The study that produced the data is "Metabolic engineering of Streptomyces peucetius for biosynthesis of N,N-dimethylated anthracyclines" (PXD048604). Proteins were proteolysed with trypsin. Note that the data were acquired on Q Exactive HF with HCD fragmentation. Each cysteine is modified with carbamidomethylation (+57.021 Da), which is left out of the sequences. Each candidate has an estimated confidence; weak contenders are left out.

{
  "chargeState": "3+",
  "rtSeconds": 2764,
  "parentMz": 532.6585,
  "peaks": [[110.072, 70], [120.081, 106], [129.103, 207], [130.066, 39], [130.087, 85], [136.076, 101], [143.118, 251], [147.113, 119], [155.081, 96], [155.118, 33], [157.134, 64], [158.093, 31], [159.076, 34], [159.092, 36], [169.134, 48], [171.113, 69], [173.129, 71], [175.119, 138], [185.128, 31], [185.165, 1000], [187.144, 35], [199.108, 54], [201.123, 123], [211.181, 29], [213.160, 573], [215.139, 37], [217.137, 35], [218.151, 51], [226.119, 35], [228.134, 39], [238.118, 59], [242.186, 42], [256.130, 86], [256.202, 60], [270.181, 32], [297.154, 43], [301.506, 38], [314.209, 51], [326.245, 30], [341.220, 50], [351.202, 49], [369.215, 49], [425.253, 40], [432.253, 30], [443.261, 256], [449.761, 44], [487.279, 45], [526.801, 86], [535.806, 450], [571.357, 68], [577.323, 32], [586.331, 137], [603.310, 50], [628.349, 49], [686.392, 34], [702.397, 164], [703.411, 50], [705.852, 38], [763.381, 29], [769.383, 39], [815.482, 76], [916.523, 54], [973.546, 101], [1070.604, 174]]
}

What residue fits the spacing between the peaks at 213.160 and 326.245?
For a gap of 113.085, the match is leucine or isoleucine (L/I), with residue mass 113.084.

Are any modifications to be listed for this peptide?
None to report.

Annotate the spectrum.
185.165 a2
213.160 b2
535.806 y11^2
443.261 y5
129.103 y1-H2O
1070.604 y11
702.397 y7
586.331 y12^2
201.123 y2-NH3
147.113 y1
973.546 y10
155.081 int PG
526.801 y11-H2O^2
256.130 int TPG
130.087 y1-NH3
815.482 y8
171.113 int TP-CO
571.357 y6
238.118 int TPG-H2O
199.108 int TP
916.523 y9
218.151 y2
314.209 int IVT
628.349 int PGTIMK
369.215 int PGTI
487.279 y10^2
449.761 y9-H2O^2
297.154 int PGAA
215.139 int TI
226.119 int PGA
187.144 int TI-CO
159.076 int GT
577.323 y12-H2O^2
326.245 b3

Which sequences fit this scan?
LVIVTPGTIMKPGAAK
Chance of being right: 99%
Close rivals: none

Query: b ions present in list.
b2 and b3.

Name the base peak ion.
m/z 185.165 is identified as a2, representing the first 2 residues (LV), charge 1+, minus CO.

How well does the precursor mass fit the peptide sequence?
Taking 532.6566 as the calculated m/z, the error equals +3.5 ppm.

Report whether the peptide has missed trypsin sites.
Missed cleavages: none.